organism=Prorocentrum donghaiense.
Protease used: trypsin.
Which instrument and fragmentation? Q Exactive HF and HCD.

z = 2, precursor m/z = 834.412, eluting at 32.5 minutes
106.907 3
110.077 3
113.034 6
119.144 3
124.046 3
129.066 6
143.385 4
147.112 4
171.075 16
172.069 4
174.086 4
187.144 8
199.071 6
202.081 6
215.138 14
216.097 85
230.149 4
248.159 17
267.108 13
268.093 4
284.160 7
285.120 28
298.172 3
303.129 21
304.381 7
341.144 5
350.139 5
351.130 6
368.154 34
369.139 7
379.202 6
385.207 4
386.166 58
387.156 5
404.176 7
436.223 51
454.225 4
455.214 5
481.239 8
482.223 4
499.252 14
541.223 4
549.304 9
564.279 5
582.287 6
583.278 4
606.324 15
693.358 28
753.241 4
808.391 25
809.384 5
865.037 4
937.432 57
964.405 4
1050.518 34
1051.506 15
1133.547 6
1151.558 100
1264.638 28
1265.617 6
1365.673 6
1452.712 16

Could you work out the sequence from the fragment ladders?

Converting the precursor at m/z 834.412 (2+) to neutral mass gives 1666.809 Da.

y series, reading in from the C-terminus, initial value water plus a proton (19.018):
y1 147.112: +128.094 = K
y2 248.159: +101.047 = T
y3 379.202: +131.043 = M
y4 436.223: +57.021 = G
y5 549.304: +113.081 = L/I
y6 606.324: +57.020 = G
y7 693.358: +87.034 = S
y8 808.391: +115.033 = D
y9 937.432: +129.041 = E
y10 1050.518: +113.086 = L/I
y11 1151.558: +101.040 = T
y12 1264.638: +113.080 = L/I
y13 1365.673: +101.035 = T
y14 1452.712: +87.039 = S
Spacing between the final y ion and MH+: 215.10 = tentatively N + T, or Q + S, order unknown

b fragments, read from the N-terminus, starting with one proton (1.007):
b2 216.097: +215.090 = tentatively N + T, or Q + S, order unknown
b3 303.129: +87.032 = S
b4 404.176: +101.047 = T

What the steps support is <gap 215.090>STLTLEDSGLGMTK; they leave the rest open. Any L could be I.

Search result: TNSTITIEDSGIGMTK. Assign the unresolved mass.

215.090 = TN (calculated 215.091)
Whole peptide: calculated 1666.808 Da, measured 1666.809.

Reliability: secure
Ion assignments:
147.11 y1
174.09 internal-NS-CO
187.14 internal-TI-CO
199.07 b2-NH3
202.08 internal-NS
215.14 internal-TI
216.10 b2
230.15 y2-H2O
248.16 y2
285.12 b3-H2O
303.13 b3
379.20 y3
386.17 b4-H2O
387.16 b4-NH3
404.18 b4
436.22 y4
499.25 b5-H2O
549.30 y5
606.32 y6
693.36 y7
808.39 y8
937.43 y9
1050.52 y10
1133.55 y11-H2O
1151.56 y11
1264.64 y12
1365.67 y13
1452.71 y14